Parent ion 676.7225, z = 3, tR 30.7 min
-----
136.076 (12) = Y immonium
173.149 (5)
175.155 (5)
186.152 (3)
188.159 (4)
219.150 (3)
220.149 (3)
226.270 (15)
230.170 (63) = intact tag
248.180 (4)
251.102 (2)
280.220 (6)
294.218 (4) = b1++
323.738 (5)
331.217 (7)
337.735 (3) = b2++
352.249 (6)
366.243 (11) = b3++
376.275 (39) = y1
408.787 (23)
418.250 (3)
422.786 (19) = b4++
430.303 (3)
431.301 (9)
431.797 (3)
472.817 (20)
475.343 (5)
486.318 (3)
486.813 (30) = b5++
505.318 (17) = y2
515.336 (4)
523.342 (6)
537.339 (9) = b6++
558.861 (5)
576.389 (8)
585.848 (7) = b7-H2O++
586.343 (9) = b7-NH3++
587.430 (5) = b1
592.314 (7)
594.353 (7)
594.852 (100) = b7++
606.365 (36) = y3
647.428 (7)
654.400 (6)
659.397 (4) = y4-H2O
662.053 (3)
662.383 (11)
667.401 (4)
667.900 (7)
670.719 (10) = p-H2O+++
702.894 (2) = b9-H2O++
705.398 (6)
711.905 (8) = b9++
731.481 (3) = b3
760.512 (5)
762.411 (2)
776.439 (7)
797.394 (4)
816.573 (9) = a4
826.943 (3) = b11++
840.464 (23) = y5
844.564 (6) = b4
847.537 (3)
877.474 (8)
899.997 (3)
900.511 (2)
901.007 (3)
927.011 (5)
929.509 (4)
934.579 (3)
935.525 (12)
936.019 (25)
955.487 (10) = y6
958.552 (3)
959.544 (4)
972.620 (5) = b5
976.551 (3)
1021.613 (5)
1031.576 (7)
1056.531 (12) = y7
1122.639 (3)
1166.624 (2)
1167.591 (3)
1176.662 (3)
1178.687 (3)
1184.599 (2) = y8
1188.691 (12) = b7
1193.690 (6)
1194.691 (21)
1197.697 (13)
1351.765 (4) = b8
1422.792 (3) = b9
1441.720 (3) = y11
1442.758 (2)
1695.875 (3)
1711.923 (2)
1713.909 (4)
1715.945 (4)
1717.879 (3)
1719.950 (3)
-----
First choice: [TMT6plex]-K[TMT6plex]SGLQTDYATEK[TMT6plex]
Probability: 99%
Mods: a TMT 6/10/11-plex tag on the N-terminus, a TMT 6/10/11-plex tag on K1 and a TMT 6/10/11-plex tag on K12 | Molecular formula: C81[13C]12H153N18[15N]3O28 | Monoisotopic mass: 2027.1508 Da | Bond coverage: 11 of 11 | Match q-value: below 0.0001 | Source protein: Proliferation marker protein Ki-67 (MKI67, P46013) | Location: 263-274

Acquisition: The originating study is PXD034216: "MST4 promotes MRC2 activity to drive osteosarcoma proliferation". The biological source of the sample is Homo sapiens. Recorded for this sample: strain: SaOS-2; material: osteosarcoma cells; tmt mix: MST4 overexpression and empty vector control, three replicates each. Peptides were produced with trypsin as the protease. The spectra come from Orbitrap Fusion, and fragmentation was by HCD.